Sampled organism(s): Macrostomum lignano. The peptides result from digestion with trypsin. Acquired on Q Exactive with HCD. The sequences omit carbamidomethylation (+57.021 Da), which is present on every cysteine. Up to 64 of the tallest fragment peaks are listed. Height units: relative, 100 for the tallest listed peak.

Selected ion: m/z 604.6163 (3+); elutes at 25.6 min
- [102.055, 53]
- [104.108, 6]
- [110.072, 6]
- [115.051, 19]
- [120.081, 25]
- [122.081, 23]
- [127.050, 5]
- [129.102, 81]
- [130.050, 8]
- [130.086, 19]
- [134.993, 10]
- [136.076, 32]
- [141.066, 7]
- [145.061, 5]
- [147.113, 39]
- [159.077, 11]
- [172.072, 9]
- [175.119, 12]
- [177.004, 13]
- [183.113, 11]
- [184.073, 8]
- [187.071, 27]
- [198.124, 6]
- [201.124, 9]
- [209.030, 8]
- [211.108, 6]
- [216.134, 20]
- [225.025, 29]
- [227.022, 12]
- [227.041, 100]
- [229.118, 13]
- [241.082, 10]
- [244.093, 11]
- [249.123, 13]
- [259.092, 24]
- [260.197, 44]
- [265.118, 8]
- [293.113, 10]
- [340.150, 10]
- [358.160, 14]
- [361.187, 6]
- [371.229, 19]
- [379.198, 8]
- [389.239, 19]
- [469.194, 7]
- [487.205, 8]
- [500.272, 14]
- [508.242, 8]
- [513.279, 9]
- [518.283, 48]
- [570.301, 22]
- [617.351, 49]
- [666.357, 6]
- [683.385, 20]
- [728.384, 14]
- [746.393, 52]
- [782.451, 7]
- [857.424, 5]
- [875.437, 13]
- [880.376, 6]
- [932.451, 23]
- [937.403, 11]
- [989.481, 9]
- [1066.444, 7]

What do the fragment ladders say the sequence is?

The precursor appears at m/z 604.6163 with charge 3+; its neutral mass is 1810.827 Da.

y series | from C-terminus | start H2O + H+ (19.018):
y1 147.113: +128.095 = K
y2 260.197: +113.084 = L/I
y3 389.239: +129.042 = E
y4 518.283: +129.044 = E
y5 617.351: +99.068 = V
y6 746.393: +129.042 = E
y7 875.437: +129.044 = E
y8 932.451: +57.014 = G
y9 989.481: +57.030 = G
Last y ion to MH+: 822.35 = an unread stretch

Series: b; read from: N-terminus; start: a proton (1.007):
b2 216.134: +215.127 = possibly K + S (order not shown)
b3 379.198: +163.064 = Y
b4 508.242: +129.044 = E
b ion 880.376: +372.134 = an unread stretch
b ion 937.403: +57.027 = G
b ion 1066.444: +129.041 = E

From b 508.242, y 989.481 and the neutral mass: 315.12 = possibly E + W (order not shown)

Together the steps give [215.127 Da]YE[315.12 Da]GGEEVEELK, with each open stretch written as its mass. L is written for L/I.

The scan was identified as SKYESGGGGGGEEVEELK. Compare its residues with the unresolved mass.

Gap 215.127 -> SK (215.127)
Gap 315.12 -> SGGGG (315.118)
Calculated mass 1810.822 Da; observed 1810.827 Da.

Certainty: very high
Fragment ions:
m/z 147.113: y1
m/z 260.197: y2
m/z 389.239: y3
m/z 518.283: y4
m/z 617.351: y5
m/z 746.393: y6
m/z 875.437: y7
m/z 932.451: y8
m/z 989.481: y9
m/z 216.134: b2
m/z 379.198: b3
m/z 508.242: b4
m/z 880.376: b10
m/z 937.403: b11
m/z 1066.444: b12
m/z 129.102: y1-H2O
m/z 130.086: y1-NH3
m/z 371.229: y3-H2O
m/z 500.272: y4-H2O
m/z 728.384: y6-H2O
m/z 857.424: y7-H2O
m/z 198.124: b2-H2O
m/z 361.187: b3-H2O
m/z 115.051: internal-GG
m/z 127.050: internal-SG-H2O
m/z 145.061: internal-SG
m/z 159.077: internal-GE-CO
m/z 172.072: internal-GGG
m/z 187.071: internal-GE
m/z 201.124: internal-EV-CO
m/z 211.108: internal-EV-H2O
m/z 229.118: internal-EV
m/z 241.082: internal-EE-H2O
m/z 244.093: internal-GGE
m/z 259.092: internal-EE
m/z 265.118: internal-YE-CO
m/z 293.113: internal-YE
m/z 340.150: internal-EEV-H2O
m/z 358.160: internal-EEV
m/z 487.205: internal-EEVE
m/z 102.055: immonium E
m/z 136.076: immonium Y